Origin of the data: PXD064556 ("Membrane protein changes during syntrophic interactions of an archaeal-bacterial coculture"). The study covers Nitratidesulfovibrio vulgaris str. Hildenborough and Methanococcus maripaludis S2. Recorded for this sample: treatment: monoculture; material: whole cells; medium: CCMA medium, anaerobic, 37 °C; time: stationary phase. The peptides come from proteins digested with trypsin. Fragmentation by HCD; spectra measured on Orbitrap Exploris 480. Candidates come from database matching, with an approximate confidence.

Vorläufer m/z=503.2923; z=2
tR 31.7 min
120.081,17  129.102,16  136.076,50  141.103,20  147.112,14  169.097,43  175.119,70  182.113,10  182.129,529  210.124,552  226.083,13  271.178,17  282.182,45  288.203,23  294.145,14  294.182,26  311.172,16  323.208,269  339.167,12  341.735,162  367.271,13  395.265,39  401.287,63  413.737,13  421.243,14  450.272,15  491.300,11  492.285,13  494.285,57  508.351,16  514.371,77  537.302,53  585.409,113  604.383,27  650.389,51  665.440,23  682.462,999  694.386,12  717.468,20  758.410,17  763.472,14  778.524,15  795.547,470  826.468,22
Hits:
1. QNILSGVFK, 0.90
Formula: C46H76N12O13
Monoisotopic mass: 1004.5655 Da
Precursor error: +4.5 ppm
Intensity explained: 7%
Bond coverage: 6 of 8
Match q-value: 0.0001
Precursor neutral mass: 1004.570 Da
Order not fixed by the main ion series: Q1-N2, G6-V7
Peak assignments:
120.081	F immonium
129.102	y1-H2O
147.112	y1
226.083	b2-NH3
294.182	y2
339.167	b3-NH3
450.272	y4
494.285	parent-H2O++
537.302	y5
650.389	y6
694.386	b7-H2O
763.472	y7